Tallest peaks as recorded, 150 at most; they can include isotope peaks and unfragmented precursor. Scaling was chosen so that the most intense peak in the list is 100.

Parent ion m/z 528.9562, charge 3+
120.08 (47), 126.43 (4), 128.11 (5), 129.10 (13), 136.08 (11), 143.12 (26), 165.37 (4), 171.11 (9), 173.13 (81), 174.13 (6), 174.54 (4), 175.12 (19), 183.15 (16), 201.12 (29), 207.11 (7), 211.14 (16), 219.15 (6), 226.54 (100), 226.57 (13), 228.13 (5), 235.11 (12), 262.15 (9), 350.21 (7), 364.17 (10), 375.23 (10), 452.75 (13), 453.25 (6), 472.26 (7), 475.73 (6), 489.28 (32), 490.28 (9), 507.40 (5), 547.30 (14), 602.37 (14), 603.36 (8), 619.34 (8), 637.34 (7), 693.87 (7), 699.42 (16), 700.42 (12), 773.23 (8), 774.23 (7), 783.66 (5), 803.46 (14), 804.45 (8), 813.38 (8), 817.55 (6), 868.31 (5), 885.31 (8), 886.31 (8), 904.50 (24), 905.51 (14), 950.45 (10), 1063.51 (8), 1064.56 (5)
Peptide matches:
#1 SLFSFVTGAKPQFR	90%
Modified residues: none; Formula: C75H113N19O19; Precursor error: +0.5 ppm; Intensity explained: 36%; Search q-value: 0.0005; From protein: Glutamine-dependent NAD(+) synthetase (FOMPIDRAFT_159416, S8FI56); Order taken from the database: S1-L2, S4-V6, G8-K10, P11-F13
Fragment assignments: 175.12 = y1; 547.30 = y4; 803.46 = y7; 904.50 = y8; 452.75 = y8^2; 619.34 = y11^2; 201.12 = b2; 173.13 = a2; 120.08 = immonium F; 174.13 = a2 13C; 453.25 = y8^2 13C; 905.51 = y8 13C

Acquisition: Taxon: Fomitopsis pinicola. Protease used: trypsin. Measured on Orbitrap Exploris 480.